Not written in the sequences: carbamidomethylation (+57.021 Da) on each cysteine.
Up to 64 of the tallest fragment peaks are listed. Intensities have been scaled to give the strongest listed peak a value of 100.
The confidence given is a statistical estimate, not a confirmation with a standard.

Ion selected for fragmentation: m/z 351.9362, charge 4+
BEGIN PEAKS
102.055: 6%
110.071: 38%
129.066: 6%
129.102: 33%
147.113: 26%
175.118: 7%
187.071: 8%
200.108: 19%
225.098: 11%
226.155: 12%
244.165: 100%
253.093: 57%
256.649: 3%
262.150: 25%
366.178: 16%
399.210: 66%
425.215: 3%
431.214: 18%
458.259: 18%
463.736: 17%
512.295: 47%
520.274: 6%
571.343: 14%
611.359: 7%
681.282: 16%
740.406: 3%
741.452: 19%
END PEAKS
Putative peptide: LDHLGEEVLHSR
Probability correct: 0.99
Mods: none; Chemical formula: C60H97N19O20; Theoretical neutral mass: 1403.7157 Da; Cleavages seen: 9 of 11; Taxon: Pseudomonas putida; Neutral mass: 1403.716 Da; Residues the ladder does not order: D2-H3, G5-E6
Annotation:
BEGIN PEAKS
102.055: 6% imm E
110.071: 38% imm H
129.066: 6% ?
129.102: 33% ?
147.113: 26% ?
175.118: 7% y(1)
187.071: 8% int GE
200.108: 19% y(3)(2+)
225.098: 11% int HS
226.155: 12% ?
244.165: 100% ?
253.093: 57% int DH
256.649: 3% y(4)(2+)
262.150: 25% y(2)
366.178: 16% b(3)
399.210: 66% y(3)
425.215: 3% ?
431.214: 18% y(11)(3+)
458.259: 18% ?
463.736: 17% y(8)(2+)
512.295: 47% y(4)
520.274: 6% y(9)(2+)
571.343: 14% ?
611.359: 7% y(5)
681.282: 16% ?
740.406: 3% y(6)
741.452: 19% ?
END PEAKS

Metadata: Organism(s): Pseudomonas putida KT2440. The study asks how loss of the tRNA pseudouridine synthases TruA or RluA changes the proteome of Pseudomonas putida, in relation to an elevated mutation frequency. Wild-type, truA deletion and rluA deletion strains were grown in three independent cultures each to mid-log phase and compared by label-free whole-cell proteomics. The sample: strain: PaW85 (KT2440 isogenic); material: whole cells; genotype: truA deletion; medium: M9 glucose + casamino acids; time: mid-log phase. The proteins had been digested by trypsin. Note that the instrument was LTQ Orbitrap XL.